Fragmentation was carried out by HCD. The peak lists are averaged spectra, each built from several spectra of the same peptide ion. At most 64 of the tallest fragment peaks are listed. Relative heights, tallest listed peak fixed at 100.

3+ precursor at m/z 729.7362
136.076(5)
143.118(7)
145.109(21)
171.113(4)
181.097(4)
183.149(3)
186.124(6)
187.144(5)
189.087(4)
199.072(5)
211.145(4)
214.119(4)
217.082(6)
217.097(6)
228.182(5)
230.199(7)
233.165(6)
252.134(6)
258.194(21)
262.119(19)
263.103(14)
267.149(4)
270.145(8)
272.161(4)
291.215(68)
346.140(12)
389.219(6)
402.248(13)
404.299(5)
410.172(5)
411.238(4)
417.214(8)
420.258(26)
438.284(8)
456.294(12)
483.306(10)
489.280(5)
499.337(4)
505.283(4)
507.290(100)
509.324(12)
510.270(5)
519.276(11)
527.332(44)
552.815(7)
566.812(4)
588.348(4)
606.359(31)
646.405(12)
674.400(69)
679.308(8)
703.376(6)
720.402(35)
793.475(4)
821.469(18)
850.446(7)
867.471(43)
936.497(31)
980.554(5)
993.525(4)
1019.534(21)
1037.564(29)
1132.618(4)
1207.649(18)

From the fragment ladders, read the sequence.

Precursor record: m/z 729.7362 | charge 3+ | neutral mass 2186.187 Da.

y ladder (C-terminus first), start = water + proton (19.018):
y1 291.215: +272.197 = K(+144.10)
y2 420.258: +129.043 = E
y3 507.290: +87.032 = S
y4 606.359: +99.069 = V
y5 720.402: +114.043 = N
y6 867.471: +147.069 = F
y7 980.554: +113.083 = L/I
The gap from the last y ion to the whole peptide (MH+) is 1206.64, which corresponds to a gap that this step does not resolve

The b ions, taken from the N-terminus, build up from a proton (1.007):
b1 258.194: +257.187 = L/I with the terminal +144.10
b3 456.294: +198.100 = perhaps P + T (order unknown)
b4 527.332: +71.038 = A
b5 674.400: +147.068 = F
b6 821.469: +147.069 = F
b7 936.497: +115.028 = D
b 1207.649: +271.152 = a gap that this step does not resolve

Partial sequence: (+144.10)-L[198.100 Da]AFFD[271.152 Da]LFNVSEK(+144.10). Leu and Ile weigh the same, so both are written L.

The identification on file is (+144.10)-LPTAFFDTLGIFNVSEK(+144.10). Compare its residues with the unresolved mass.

198.100: PT, 198.100 by calculation
271.152: TLG, 271.153 by calculation
Its calculated mass is 2186.187 Da, and the precursor gives 2186.187.

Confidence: 95%
What each peak is: 143.12 -> int(LG-CO) | 145.11 -> whole tag | 171.11 -> int(LG) | 186.12 -> int(NV-CO) | 189.09 -> int(DT-CO) | 199.07 -> int(DT-H2O) | 214.12 -> int(NV) | 217.08 -> int(DT) | 230.20 -> a1 | 252.13 -> int(PTA-H2O) | 258.19 -> b1 | 262.12 -> int(FN) | 263.10 -> int(FD) | 270.15 -> int(PTA) | 272.16 -> int(TLG) | 291.22 -> y1 | 402.25 -> y2-H2O | 410.17 -> int(FFD) | 417.21 -> int(PTAF) | 420.26 -> y2 | 438.28 -> b3-H2O | 456.29 -> b3 | 489.28 -> y3-H2O | 499.34 -> a4 | 507.29 -> y3 | 509.32 -> b4-H2O | 527.33 -> b4 | 588.35 -> y4-H2O | 606.36 -> y4 | 646.41 -> a5 | 674.40 -> b5 | 679.31 -> int(PTAFFD) | 703.38 -> y5-NH3 | 720.40 -> y5 | 793.48 -> a6 | 821.47 -> b6 | 850.45 -> y6-NH3 | 867.47 -> y6 | 936.50 -> b7 | 980.55 -> y7 | 1019.53 -> b8-H2O | 1132.62 -> b9-H2O | 1207.65 -> b10